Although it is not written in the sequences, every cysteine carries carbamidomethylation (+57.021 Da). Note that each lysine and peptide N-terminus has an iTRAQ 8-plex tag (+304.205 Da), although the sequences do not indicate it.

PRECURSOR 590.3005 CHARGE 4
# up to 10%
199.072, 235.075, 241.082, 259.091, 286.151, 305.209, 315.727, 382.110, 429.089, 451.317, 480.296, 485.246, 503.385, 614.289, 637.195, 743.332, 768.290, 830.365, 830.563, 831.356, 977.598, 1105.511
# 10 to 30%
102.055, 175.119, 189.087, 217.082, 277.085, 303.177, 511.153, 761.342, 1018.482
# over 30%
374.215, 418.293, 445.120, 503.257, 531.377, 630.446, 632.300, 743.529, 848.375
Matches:
  LIVISM(ox)M(ox)ESGLSEEEAQR (99%)
PTMs: oxidation on M6 and oxidation on M7 | Chemical formula: C91[13C]7H168N25[15N]O36S2 | Theoretical neutral mass: 2357.1761 Da | Error: -1.4 ppm | Bonds covered: 15 of 17 | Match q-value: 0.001 | Protein match: Malic enzyme (Me2, A0A0G2K502) | Residues: 336-353 | Observed mass: 2357.173 Da | Order not shown by the fragments: M7-E8, G10-L11
Identified fragments: 531.38 -> b2 | 630.45 -> b3 | 418.29 -> b1 | 632.30 -> y5 | 848.38 -> y7 | 503.26 -> y4 | 743.53 -> b4 | 374.22 -> y3 | 761.34 -> y6 | 175.12 -> y1 | 102.06 -> immonium E | 217.08 -> internal ES | 303.18 -> y2 | 277.09 -> internal M(ox)E | 1018.48 -> y9 | 511.15 -> internal SM(ox)M(ox)E | 189.09 -> internal ES-CO | 614.29 -> y5-H2O | 1105.51 -> y10 | 241.08 -> internal EE-H2O | 743.33 -> y6-H2O | 235.08 -> internal SM(ox) | 830.56 -> b5 | 830.37 -> y7-H2O | 977.60 -> b6 | 199.07 -> internal ES-H2O | 305.21 -> tag ion | 382.11 -> internal SM(ox)M(ox) | 286.15 -> y2-NH3 | 259.09 -> internal EE | 485.25 -> y4-H2O | 503.39 -> a2 | 831.36 -> y7-H2O isotope

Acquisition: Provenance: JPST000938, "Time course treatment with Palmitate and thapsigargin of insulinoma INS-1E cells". The biological material was derived from Rattus rattus. The sample: material: INS-1E insulinoma cells; strain: INS-1E. The sample was digested using trypsin. Tandem mass spectra were obtained on LTQ Orbitrap Velos by means of HCD fragmentation.